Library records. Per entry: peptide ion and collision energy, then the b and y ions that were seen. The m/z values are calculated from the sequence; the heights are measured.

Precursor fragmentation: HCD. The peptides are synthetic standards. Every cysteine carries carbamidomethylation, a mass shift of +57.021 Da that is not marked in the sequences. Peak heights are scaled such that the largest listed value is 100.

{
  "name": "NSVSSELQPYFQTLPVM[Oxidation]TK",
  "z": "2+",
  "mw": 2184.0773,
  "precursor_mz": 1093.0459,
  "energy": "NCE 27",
  "x": [202.082,248.160,301.151,388.183,395.196,591.317,604.257,670.850,704.401,717.341,805.449,845.400,933.507,942.453,1080.576,1105.516,1243.639,1340.692,1380.643,1468.750,1481.691,1581.834,1594.775,1710.877,1884.941],
  "rel": [5,3,12,6,5,68,11,2,8,12,8,17,7,2,7,2,3,100,2,16,2,10,2,2,3],
  "assignment": ["b2","y2","b3","b4","y3","y5","b6","y11^2","y6","b7","y7","b8","y8","b9","y9","b10","y10","y11","b12","y12","b13","y13","b14","y14","y16"]
}

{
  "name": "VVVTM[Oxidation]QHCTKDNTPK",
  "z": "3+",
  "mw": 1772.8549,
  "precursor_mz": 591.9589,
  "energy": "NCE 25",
  "x": [147.113,199.144,244.166,298.213,459.256,550.761,688.308,738.832,765.856,788.366,837.901],
  "rel": [2,29,3,3,3,3,7,30,2,100,8],
  "assignment": ["y1","b2","y2","b3","y4","y9^2","y11^2","y12^2","b13^2","y13^2","y14^2"]
}

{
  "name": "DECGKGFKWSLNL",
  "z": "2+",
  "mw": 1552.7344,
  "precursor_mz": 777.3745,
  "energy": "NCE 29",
  "x": [132.102,245.077,246.145,359.229,405.107,446.261,461.708,462.129,546.814,554.748,575.324,590.224,598.264,632.340,647.245,654.806,655.340,711.827,719.861,794.314,907.504,922.409,964.525,1092.620,1108.488,1149.641,1195.520,1308.604],
  "rel": [10,64,100,19,53,10,2,17,4,12,4,9,21,20,20,37,74,53,29,55,9,34,50,10,26,21,19,25],
  "assignment": ["y1","b2","y2","y3","b3","y4","b8^2","b4","y9^2","b9^2","y10^2","b5","b10^2","y5","b6","b11^2","y11^2","b12^2","y12^2","b7","y7","b8","y8","y9","b9","y10","b10","b11"]
}

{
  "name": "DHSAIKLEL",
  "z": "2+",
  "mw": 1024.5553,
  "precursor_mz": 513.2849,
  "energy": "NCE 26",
  "x": [132.102,253.093,261.145,326.674,340.125,383.216,411.162,447.738,455.771,502.324,524.246,615.408,652.341,686.445,765.425,773.477,894.468],
  "rel": [7,100,7,1,14,7,13,48,28,14,24,8,7,12,10,41,5],
  "assignment": ["y1","b2","y2","b6^2","b3","b7^2","b4","b8^2","y8^2","y4","b5","y5","b6","y6","b7","y7","b8"]
}

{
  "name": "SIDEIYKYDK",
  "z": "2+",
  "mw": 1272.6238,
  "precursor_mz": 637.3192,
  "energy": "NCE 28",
  "x": [147.113,201.123,262.140,316.150,425.203,445.193,537.261,553.298,558.277,593.803,716.361,829.445,958.488,1012.499,1073.515,1127.526],
  "rel": [22,30,6,17,13,18,31,12,5,15,35,24,20,4,100,14],
  "assignment": ["y1","b2","y2","b3","y3","b4","y8^2","y4","b5","y9^2","y5","y6","y7","b8","y8","b9"]
}

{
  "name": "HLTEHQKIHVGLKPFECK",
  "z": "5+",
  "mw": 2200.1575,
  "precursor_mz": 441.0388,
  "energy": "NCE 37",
  "x": [147.113,251.150,307.143,309.653,340.657,352.198,436.186,481.241,562.802,583.254,680.307,808.402],
  "rel": [66,100,70,12,17,19,26,31,13,36,78,13],
  "assignment": ["y1","b2","y2","b5^2","y5^2","b3","y3","b4","b9^2","y4","y5","y6"]
}

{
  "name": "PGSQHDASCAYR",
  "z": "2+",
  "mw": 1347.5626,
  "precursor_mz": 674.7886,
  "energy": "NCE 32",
  "x": [155.081,175.119,242.114,338.182,370.172,409.219,490.206,507.231,554.235,569.250,597.751,622.258,626.262,656.282,693.295,727.319,842.346,979.405,1011.395,1107.464,1174.458,1194.496,1251.517],
  "rel": [17,16,18,7,29,3,43,22,2,12,30,20,66,30,7,64,100,91,3,7,3,7,11],
  "assignment": ["b2","y1","b3","y2","b4","y3","y8^2","b5","y9^2","y4","y10^2","b6","y11^2","y5","b7","y6","y7","y8","b10","y9","b11","y10","y11"]
}

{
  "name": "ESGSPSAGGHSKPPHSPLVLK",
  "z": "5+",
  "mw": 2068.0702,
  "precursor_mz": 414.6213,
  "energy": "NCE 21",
  "x": [147.113,217.082,260.197,285.205,328.721,359.265,361.135,447.266,466.273,472.349,485.281,494.303,508.960,537.970,545.220,569.402,570.321,601.866,656.434,727.417],
  "rel": [15,21,8,5,3,5,10,7,6,2,91,12,100,16,5,10,8,5,6,2],
  "assignment": ["y1","b2","y2","y5^2","y6^2","y3","b4","y12^3","y13^3","y4","y14^3","y9^2","y15^3","y16^3","b6","y5","y17^3","y11^2","y6","y14^2"]
}

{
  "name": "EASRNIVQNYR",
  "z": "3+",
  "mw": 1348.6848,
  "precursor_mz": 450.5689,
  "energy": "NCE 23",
  "x": [175.119,290.646,336.177,338.182,340.180,385.711,452.225,558.263,575.310,580.284,610.828,671.347,679.352,770.416],
  "rel": [4,3,5,2,4,2,20,2,15,100,4,13,24,3],
  "assignment": ["y1","y4^2","b6^2","y2","y5^2","b7^2","y3","b5","y9^2","y4","y10^2","b6","y5","b7"]
}

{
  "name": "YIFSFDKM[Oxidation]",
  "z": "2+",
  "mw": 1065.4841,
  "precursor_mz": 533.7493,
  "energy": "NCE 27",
  "x": [166.053,277.155,294.148,395.676,409.175,424.223,452.218,511.255,556.244,643.276,773.350,790.344,901.445,903.428],
  "rel": [2,32,7,4,6,2,1,1,10,24,2,100,1,6],
  "assignment": ["y1","b2","y2","y6^2","y3","b3","y7^2","b4","y4","y5","b6","y6","b7","y7"]
}

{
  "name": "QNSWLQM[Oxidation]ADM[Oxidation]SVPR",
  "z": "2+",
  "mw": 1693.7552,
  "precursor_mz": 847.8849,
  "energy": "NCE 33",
  "x": [175.119,243.109,272.172,330.141,371.240,458.272,516.220,533.736,590.278,605.308,629.304,683.318,720.334,757.363,791.372,975.435,1066.466,1179.550,1365.629,1452.661],
  "rel": [13,34,100,27,13,15,6,3,2,25,4,1,14,2,26,1,29,18,4,5],
  "assignment": ["y1","b2","y2","b3","y3","y4","b4","y9^2","y10^2","y5","b5","y11^2","y6","b6","y7","b8","y9","y10","y11","y12"]
}

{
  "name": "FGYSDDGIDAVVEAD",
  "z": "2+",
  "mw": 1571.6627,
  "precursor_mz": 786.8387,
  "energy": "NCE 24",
  "x": [134.045,205.082,334.124,433.193,855.352,970.379,1041.416,1140.484,1239.553,1368.595],
  "rel": [62,100,54,40,20,17,55,81,43,27],
  "assignment": ["y1","y2","y3","y4","b8","b9","b10","b11","b12","b13"]
}

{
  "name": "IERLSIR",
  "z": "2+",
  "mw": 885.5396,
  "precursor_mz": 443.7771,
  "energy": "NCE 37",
  "x": [175.119,243.134,288.203,300.179,322.714,375.235,387.235,399.235,488.319,512.319,599.351,712.435,773.463],
  "rel": [100,17,7,2,56,31,16,23,50,6,55,19,2],
  "assignment": ["y1","b2","y2","b5^2","y5^2","y3","y6^2","b3","y4","b4","b5","b6","y6"]
}

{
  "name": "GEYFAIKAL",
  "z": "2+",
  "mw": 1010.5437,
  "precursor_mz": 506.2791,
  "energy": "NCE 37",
  "x": [132.102,187.071,203.139,331.234,331.715,350.135,444.318,515.355,568.240,662.424,825.487],
  "rel": [22,57,12,100,2,20,19,28,4,17,2],
  "assignment": ["y1","b2","y2","y3","y6^2","b3","y4","y5","b5","y6","y7"]
}